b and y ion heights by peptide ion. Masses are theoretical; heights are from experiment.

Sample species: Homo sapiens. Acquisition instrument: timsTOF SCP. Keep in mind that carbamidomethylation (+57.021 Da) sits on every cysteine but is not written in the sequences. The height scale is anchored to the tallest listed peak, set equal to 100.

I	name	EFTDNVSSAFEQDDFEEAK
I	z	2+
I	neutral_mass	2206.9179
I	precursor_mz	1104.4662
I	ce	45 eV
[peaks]
mz: 1328.564 ab: 29 ion: y11
mz: 1110.459 ab: 33 ion: y9
mz: 1098.474 ab: 38 ion: b10
mz: 981.416 ab: 42 ion: y8
mz: 951.405 ab: 39 ion: b9
mz: 880.368 ab: 20 ion: b8
mz: 853.357 ab: 26 ion: y7
mz: 793.336 ab: 45 ion: b7
mz: 706.304 ab: 100 ion: b6
mz: 623.304 ab: 37 ion: y5
mz: 607.236 ab: 22 ion: b5
mz: 378.166 ab: 81 ion: b3
mz: 347.193 ab: 35 ion: y3

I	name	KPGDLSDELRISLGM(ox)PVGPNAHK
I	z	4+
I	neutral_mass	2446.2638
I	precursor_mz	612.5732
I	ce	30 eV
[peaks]
mz: 819.447 ab: 73 ion: y8
mz: 814.919 ab: 69 ion: b15++
mz: 741.402 ab: 100 ion: b14++
mz: 722.394 ab: 55 ion: y7
mz: 623.326 ab: 77 ion: y6
mz: 410.227 ab: 93 ion: y8++
mz: 355.209 ab: 75 ion: y3

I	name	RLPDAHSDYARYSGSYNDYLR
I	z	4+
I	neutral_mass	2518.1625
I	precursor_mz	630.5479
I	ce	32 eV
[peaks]
mz: 1034.959 ab: 27 ion: b18++
mz: 987.453 ab: 17 ion: y8
mz: 915.408 ab: 42 ion: y15++
mz: 871.892 ab: 36 ion: y14++
mz: 843.400 ab: 25 ion: y6
mz: 838.892 ab: 15 ion: b15++
mz: 814.379 ab: 34 ion: y13++
mz: 732.847 ab: 31 ion: y12++
mz: 680.336 ab: 25 ion: y5
mz: 619.278 ab: 45 ion: y10++
mz: 566.293 ab: 20 ion: y4
mz: 563.767 ab: 7 ion: b10++
mz: 553.309 ab: 49 ion: b5
mz: 528.249 ab: 39 ion: b9++
mz: 482.272 ab: 100 ion: b4
mz: 465.719 ab: 22 ion: y7++
mz: 451.266 ab: 32 ion: y3
mz: 446.717 ab: 47 ion: b8++
mz: 345.688 ab: 20 ion: b6++

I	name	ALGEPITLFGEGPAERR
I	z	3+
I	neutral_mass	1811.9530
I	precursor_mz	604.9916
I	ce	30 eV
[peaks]
mz: 871.465 ab: 17 ion: y16++
mz: 819.928 ab: 39 ion: b16++
mz: 814.923 ab: 94 ion: y15++
mz: 786.412 ab: 36 ion: y14++
mz: 721.891 ab: 100 ion: y13++
mz: 682.377 ab: 17 ion: b7
mz: 673.365 ab: 32 ion: y12++
mz: 616.823 ab: 50 ion: y11++
mz: 509.757 ab: 45 ion: y9++
mz: 468.245 ab: 14 ion: b5
mz: 436.223 ab: 43 ion: y8++
mz: 371.193 ab: 26 ion: b4
mz: 343.191 ab: 36 ion: y6++
mz: 331.220 ab: 46 ion: y2
mz: 242.150 ab: 30 ion: b3

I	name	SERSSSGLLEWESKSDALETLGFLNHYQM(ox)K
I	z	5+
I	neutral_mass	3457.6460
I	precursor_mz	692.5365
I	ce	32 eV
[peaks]
mz: 1369.169 ab: 6 ion: b25++
mz: 1114.039 ab: 17 ion: y19++
mz: 1046.511 ab: 90 ion: b10
mz: 1046.495 ab: 59 ion: b19++
mz: 1006.001 ab: 66 ion: y17++
mz: 949.456 ab: 39 ion: y7
mz: 925.432 ab: 88 ion: b17++
mz: 917.469 ab: 32 ion: b9
mz: 836.372 ab: 56 ion: y6
mz: 832.400 ab: 55 ion: b15++
mz: 805.406 ab: 75 ion: y13++
mz: 804.385 ab: 98 ion: b8
mz: 748.864 ab: 72 ion: y12++
mz: 722.329 ab: 20 ion: y5
mz: 691.301 ab: 78 ion: b7
mz: 684.342 ab: 56 ion: y11++
mz: 634.279 ab: 47 ion: b6
mz: 633.819 ab: 67 ion: y10++
mz: 616.799 ab: 64 ion: b11++
mz: 585.270 ab: 64 ion: y4
mz: 577.277 ab: 74 ion: y9++
mz: 548.766 ab: 59 ion: y8++
mz: 523.759 ab: 57 ion: b10++
mz: 475.232 ab: 62 ion: y7++
mz: 459.238 ab: 100 ion: b9++
mz: 422.207 ab: 49 ion: y3
mz: 418.690 ab: 89 ion: y6++
mz: 402.696 ab: 62 ion: b8++
mz: 361.668 ab: 17 ion: y5++

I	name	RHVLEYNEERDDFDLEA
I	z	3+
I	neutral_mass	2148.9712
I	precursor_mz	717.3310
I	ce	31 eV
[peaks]
mz: 1041.511 ab: 22 ion: b8
mz: 1030.969 ab: 31 ion: b16++
mz: 966.448 ab: 80 ion: b15++
mz: 912.469 ab: 31 ion: b7
mz: 909.906 ab: 100 ion: b14++
mz: 852.392 ab: 36 ion: b13++
mz: 778.858 ab: 38 ion: b12++
mz: 721.345 ab: 30 ion: b11++
mz: 663.831 ab: 27 ion: b10++
mz: 635.362 ab: 29 ion: b5
mz: 594.277 ab: 25 ion: y5
mz: 585.781 ab: 41 ion: b9++
mz: 521.259 ab: 58 ion: b8++
mz: 506.320 ab: 24 ion: b4
mz: 447.209 ab: 40 ion: y4
mz: 332.182 ab: 51 ion: y3

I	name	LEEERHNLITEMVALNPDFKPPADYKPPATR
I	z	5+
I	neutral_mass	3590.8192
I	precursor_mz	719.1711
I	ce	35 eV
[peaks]
mz: 1229.625 ab: 58 ion: y22++
mz: 1212.637 ab: 29 ion: y11
mz: 1115.584 ab: 58 ion: y10
mz: 947.495 ab: 70 ion: y8
mz: 946.980 ab: 77 ion: b16++
mz: 907.465 ab: 39 ion: y16++
mz: 889.959 ab: 41 ion: b15++
mz: 833.417 ab: 82 ion: b14++
mz: 794.379 ab: 26 ion: b6
mz: 748.364 ab: 67 ion: b12++
mz: 682.844 ab: 71 ion: b11++
mz: 670.870 ab: 70 ion: y12++
mz: 669.404 ab: 57 ion: y6
mz: 606.822 ab: 68 ion: y11++
mz: 567.799 ab: 56 ion: b9++
mz: 558.296 ab: 65 ion: y10++
mz: 541.309 ab: 54 ion: y5
mz: 511.257 ab: 98 ion: b8++
mz: 454.715 ab: 78 ion: b7++
mz: 444.257 ab: 75 ion: y4
mz: 416.737 ab: 100 ion: y7++

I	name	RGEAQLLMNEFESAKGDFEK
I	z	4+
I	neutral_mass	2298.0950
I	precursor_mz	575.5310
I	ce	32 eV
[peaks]
mz: 1157.547 ab: 54 ion: y10
mz: 1010.479 ab: 8 ion: y9
mz: 899.477 ab: 31 ion: b8
mz: 881.436 ab: 42 ion: y8
mz: 881.433 ab: 47 ion: b16++
mz: 822.882 ab: 66 ion: y14++
mz: 794.404 ab: 38 ion: y7
mz: 768.436 ab: 14 ion: b7
mz: 766.340 ab: 42 ion: y13++
mz: 723.367 ab: 35 ion: y6
mz: 700.820 ab: 84 ion: y12++
mz: 655.352 ab: 100 ion: b6
mz: 595.272 ab: 42 ion: y5
mz: 542.268 ab: 93 ion: b5
mz: 423.224 ab: 37 ion: y3
mz: 414.210 ab: 76 ion: b4
mz: 343.172 ab: 58 ion: b3
mz: 328.180 ab: 83 ion: b6++
mz: 276.155 ab: 43 ion: y2

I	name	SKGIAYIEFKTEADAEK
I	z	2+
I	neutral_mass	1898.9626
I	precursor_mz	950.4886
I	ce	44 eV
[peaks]
mz: 1167.553 ab: 33 ion: y10
mz: 1009.535 ab: 44 ion: b9
mz: 891.442 ab: 36 ion: y8
mz: 763.347 ab: 89 ion: y7
mz: 733.424 ab: 22 ion: b7
mz: 462.219 ab: 100 ion: y4
mz: 457.277 ab: 20 ion: b5
mz: 347.193 ab: 59 ion: y3
mz: 273.156 ab: 87 ion: b3

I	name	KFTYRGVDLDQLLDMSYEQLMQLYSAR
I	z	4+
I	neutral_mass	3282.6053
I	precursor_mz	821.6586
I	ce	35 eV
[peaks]
mz: 1152.054 ab: 59 ion: b19++
mz: 1023.504 ab: 56 ion: b17++
mz: 981.519 ab: 64 ion: y8
mz: 898.456 ab: 85 ion: b15++
mz: 868.435 ab: 65 ion: y7
mz: 775.422 ab: 89 ion: b13++
mz: 737.394 ab: 44 ion: y6
mz: 718.880 ab: 64 ion: b12++
mz: 555.292 ab: 100 ion: y9++
mz: 496.251 ab: 71 ion: y4
mz: 434.721 ab: 74 ion: y7++

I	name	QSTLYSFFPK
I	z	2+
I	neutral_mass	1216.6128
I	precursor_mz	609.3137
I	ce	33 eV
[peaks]
mz: 1089.562 ab: 63 ion: y9
mz: 1002.529 ab: 25 ion: y8
mz: 901.482 ab: 35 ion: y7
mz: 788.398 ab: 79 ion: y6
mz: 625.334 ab: 56 ion: y5
mz: 538.302 ab: 54 ion: y4
mz: 430.230 ab: 26 ion: b4
mz: 391.234 ab: 66 ion: y3
mz: 244.166 ab: 100 ion: y2

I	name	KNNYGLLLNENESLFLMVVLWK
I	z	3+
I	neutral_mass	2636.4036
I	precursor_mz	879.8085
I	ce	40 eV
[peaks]
mz: 1148.690 ab: 27 ion: y9
mz: 1035.606 ab: 14 ion: y8
mz: 917.992 ab: 67 ion: y15++
mz: 916.525 ab: 51 ion: b8
mz: 888.538 ab: 39 ion: y7
mz: 804.429 ab: 28 ion: y13++
mz: 803.441 ab: 20 ion: b7
mz: 775.453 ab: 100 ion: y6
mz: 745.368 ab: 6 ion: b13++
mz: 644.413 ab: 35 ion: y5
mz: 580.309 ab: 41 ion: b10++
mz: 545.345 ab: 31 ion: y4
mz: 520.251 ab: 66 ion: b4
mz: 446.276 ab: 63 ion: y3

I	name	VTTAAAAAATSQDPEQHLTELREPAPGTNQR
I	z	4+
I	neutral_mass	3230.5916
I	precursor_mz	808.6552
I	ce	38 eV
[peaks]
mz: 1288.128 ab: 59 ion: y23++
mz: 1158.570 ab: 40 ion: y20++
mz: 1094.541 ab: 20 ion: y19++
mz: 859.950 ab: 69 ion: y15++
mz: 791.421 ab: 38 ion: y14++
mz: 657.357 ab: 44 ion: b8
mz: 619.834 ab: 65 ion: y11++
mz: 586.320 ab: 26 ion: b7
mz: 563.292 ab: 42 ion: y10++
mz: 515.282 ab: 34 ion: b6
mz: 444.245 ab: 68 ion: b5
mz: 417.220 ab: 56 ion: y3
mz: 373.208 ab: 100 ion: b4
mz: 372.193 ab: 45 ion: y7++
mz: 302.171 ab: 42 ion: b3